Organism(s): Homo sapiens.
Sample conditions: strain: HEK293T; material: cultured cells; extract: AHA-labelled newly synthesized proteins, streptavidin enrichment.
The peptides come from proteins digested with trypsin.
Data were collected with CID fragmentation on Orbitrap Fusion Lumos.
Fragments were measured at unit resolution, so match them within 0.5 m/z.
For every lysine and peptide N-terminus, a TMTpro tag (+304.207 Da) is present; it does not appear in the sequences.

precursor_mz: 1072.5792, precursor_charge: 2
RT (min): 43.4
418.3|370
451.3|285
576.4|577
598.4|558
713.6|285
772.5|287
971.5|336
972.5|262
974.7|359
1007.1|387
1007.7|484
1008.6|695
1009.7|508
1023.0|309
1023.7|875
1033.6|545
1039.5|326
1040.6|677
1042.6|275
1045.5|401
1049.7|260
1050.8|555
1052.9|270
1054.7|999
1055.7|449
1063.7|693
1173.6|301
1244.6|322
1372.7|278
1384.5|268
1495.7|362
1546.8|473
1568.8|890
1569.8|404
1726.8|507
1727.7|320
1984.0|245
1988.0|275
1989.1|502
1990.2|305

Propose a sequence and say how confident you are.
IGTPVQATNMNDFK (99%)

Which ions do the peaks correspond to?
451.3 = y1; 598.4 = y2; 713.6 = y3; 1173.6 = y7; 1244.6 = y8; 1372.7 = y9; 1568.8 = y11; 1726.8 = y13; 418.3 = b1; 576.4 = b3; 772.5 = b5; 971.5 = b7; 1546.8 = b12; 1063.7 = p-H2O^2; 972.5 = b7 13C; 1569.8 = y11 13C; 1727.7 = y13 13C

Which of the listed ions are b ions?
b1, b3, b5, b7 and b12.

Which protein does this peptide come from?
Thioredoxin-like protein 1 (TXNL1, O43396), residues 266 to 279.

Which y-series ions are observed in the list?
y1, y2, y3, y7, y8, y9, y11 and y13.